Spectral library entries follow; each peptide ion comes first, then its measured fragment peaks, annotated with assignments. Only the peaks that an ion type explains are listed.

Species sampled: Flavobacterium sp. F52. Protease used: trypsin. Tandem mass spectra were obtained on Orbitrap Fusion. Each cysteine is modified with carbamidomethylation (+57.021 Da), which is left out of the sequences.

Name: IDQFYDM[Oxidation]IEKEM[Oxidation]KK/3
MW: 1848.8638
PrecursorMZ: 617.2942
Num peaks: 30
229.12 86 b2
357.18 62 b3
422.24 51 y3
504.24 47 b4
534.77 69 y8++
541.26 56 y12+++
541.59 62 y12+++ 13C
551.28 56 y4
592.29 200 y9++
611.29 71 p-H2O+++
641.82 192 y10-CH4SO++
673.82 445 y10++
674.32 456 y10++ 13C
679.38 158 y5
715.35 195 y11-CH4SO++
715.85 265 y11-CH4SO++ 13C
738.35 70 y11-H2O++
747.35 680 y11++
779.39 152 y12-CH4SO++
779.88 206 y12-CH4SO++ 13C
802.38 147 y12-H2O++
802.87 231 y12-NH3++
808.42 67 y6
811.38 517 y12++
836.90 411 y13-CH4SO++
859.89 40 y13-H2O++
860.39 212 y13-NH3++
868.89 999 y13++
921.51 47 y7
929.37 38 b7
ID confidence: 99%

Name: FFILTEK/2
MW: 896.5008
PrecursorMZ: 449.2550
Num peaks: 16
258.15 60 y2-H2O
267.15 404 a2
276.16 23 y2
295.15 75 b2
328.22 34 internal ILT
359.19 40 y3-H2O
375.73 49 y6++
377.20 433 y3
457.27 107 internal ILTE
472.27 80 y4-H2O
475.29 50 internal FILT
490.29 410 y4
585.36 67 y5-H2O
603.37 999 y5
732.43 29 y6-H2O
750.44 612 y6
ID confidence: 99%